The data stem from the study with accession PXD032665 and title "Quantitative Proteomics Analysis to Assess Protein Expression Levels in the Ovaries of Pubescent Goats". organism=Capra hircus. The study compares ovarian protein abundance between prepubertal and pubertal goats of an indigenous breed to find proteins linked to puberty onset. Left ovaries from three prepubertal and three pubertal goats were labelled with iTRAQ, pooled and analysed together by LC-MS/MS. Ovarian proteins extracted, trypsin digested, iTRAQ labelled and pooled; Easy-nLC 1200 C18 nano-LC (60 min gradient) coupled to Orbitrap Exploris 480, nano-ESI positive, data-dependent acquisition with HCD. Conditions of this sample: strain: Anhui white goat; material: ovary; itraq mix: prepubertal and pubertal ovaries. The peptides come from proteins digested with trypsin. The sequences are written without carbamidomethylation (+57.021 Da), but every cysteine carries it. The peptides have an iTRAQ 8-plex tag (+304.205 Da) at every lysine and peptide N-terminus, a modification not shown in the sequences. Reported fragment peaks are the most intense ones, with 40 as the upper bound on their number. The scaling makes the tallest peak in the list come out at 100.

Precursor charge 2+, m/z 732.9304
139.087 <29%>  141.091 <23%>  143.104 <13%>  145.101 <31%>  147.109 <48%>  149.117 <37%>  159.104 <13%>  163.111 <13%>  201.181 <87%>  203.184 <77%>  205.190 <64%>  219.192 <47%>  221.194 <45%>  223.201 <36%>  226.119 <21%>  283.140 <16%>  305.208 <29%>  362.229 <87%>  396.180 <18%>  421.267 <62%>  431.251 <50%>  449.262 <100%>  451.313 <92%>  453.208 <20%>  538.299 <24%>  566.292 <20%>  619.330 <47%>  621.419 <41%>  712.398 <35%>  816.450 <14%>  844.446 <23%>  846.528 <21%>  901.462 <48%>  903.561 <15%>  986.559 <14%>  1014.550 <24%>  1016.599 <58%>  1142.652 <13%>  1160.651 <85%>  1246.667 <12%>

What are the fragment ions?
451.313,y_1 +K
621.419,y_3 +GI
846.528,y_5 +PQ
903.561,y_6 +G
1016.599,y_7 +P[Oxidation]
362.229,b_1 +G
449.262,b_2 +S
619.330,b_4 +P[Oxidation]G
844.446,b_6 +PQ
901.462,b_7 +G
1014.550,b_8 +I
431.251,b_2-H2O
421.267,a_2
816.450,a_6
226.119,internal PQ
283.140,internal GPQ
453.208,internal P[Oxidation]GPQG
566.292,internal P[Oxidation]GPQGI
305.208,cleaved tag

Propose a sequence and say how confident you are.
GSP[Oxidation]GPQGIK
Match probability: 90%

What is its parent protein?
Collagen type III alpha 1 chain (A0A8C2PK95), residues 970 to 978.

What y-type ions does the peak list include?
y1, y3, y5, y6 and y7.

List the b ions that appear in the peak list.
b1, b2, b4, b6, b7 and b8.

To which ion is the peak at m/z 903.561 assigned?
The ion y_6 gives the peak at m/z 903.561; it corresponds to the last 6 residues (GPQGIK), charge 1+.